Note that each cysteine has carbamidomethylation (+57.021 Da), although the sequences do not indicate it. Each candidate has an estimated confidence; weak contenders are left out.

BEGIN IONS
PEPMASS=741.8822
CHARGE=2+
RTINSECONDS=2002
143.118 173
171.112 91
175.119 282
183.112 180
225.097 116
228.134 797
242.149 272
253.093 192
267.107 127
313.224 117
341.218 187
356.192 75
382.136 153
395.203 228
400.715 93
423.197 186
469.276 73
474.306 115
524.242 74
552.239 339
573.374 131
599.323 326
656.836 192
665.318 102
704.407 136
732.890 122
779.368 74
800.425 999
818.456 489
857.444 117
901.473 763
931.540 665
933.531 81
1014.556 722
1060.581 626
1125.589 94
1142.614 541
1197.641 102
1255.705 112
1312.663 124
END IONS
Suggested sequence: AVDHEINMVSLVR (prob. 90%)
Formula: C63H107N19O20S
Calculated mass: 1481.7660 Da
Error: -10.9 ppm
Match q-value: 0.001
Measured neutral mass: 1481.750 Da
Termini: one end was not made by the enzyme
Interpreted peaks: a2 = 143.118, b2 = 171.112, y1 = 175.119, internal-DH-CO = 225.097, internal-IN = 228.134, internal-DH = 253.093, internal-HE = 267.107, internal-DHE = 382.136, a4 = 395.203, b4 = 423.197, y4 = 474.306, a5 = 524.242, b5 = 552.239, y5 = 573.374, y10^2 = 599.323, y11^2 = 656.836, b6 = 665.318, y6 = 704.407, precursor-H2O^2 = 732.890, b7 = 779.368, y7 = 818.456, y8 = 931.540, y9 = 1060.581, y10 = 1197.641, y11 = 1312.663

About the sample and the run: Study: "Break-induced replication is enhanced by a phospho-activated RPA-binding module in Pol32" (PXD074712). Species in the dataset: Escherichia coli and Saccharomyces cerevisiae. The sample: material: recombinant Trx-Pol32 RBM (aa 248-264) fusion protein expressed in E. coli; treatment: in vitro kinase reaction with TAP-tagged Cdc7. Enzyme: trypsin. The fragmentation method was HCD, and the measurements were made on Orbitrap Exploris 480.